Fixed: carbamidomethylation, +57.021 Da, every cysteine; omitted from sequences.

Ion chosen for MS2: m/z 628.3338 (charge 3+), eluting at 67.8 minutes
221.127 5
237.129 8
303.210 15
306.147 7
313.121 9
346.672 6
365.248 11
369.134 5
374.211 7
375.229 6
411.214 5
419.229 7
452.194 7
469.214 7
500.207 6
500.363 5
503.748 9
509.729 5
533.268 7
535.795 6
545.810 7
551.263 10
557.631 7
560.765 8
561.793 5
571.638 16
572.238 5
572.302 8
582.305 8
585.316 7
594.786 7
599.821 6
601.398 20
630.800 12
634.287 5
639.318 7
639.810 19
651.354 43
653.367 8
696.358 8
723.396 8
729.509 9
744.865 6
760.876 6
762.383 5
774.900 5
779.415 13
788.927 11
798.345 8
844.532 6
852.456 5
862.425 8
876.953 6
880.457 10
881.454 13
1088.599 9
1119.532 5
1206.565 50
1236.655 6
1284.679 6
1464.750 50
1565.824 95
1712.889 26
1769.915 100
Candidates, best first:
* IGFTYNVDEDKTLVLR (near certain)
Chemical formula: C85H135N21O27
Precursor error: -2.2 ppm
Backbone bonds with an ion: 10 of 15
Protein: TonB-dependent transporter Oar-like beta-barrel domain-containing protein (Fjoh_3920, A5FCY5)
Position in protein: 632-647
Order not shown by the fragments: N6-V7, D8-E9, L13-R16
Labelled peaks: [(1769.915, "y15"), (1565.824, "y13"), (1464.750, "y12"), (651.354, "y11²⁺"), (1712.889, "y14"), (601.398, "y5"), (571.638, "y14³⁺"), (365.248, "y6²⁺"), (1088.599, "y9"), (729.509, "y6"), (419.229, "b4"), (306.147, "int GFT"), (844.532, "y7"), (535.795, "y9-H2O²⁺"), (876.953, "y15-NH3²⁺"), (1284.679, "y11-NH3"), (500.363, "y4"), (774.900, "y13-NH3²⁺")]

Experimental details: Sample organism: Flavobacterium johnsoniae. Recorded for this sample: medium: CYE medium. For digestion, trypsin was used. What were the spectra measured on? timsTOF Pro.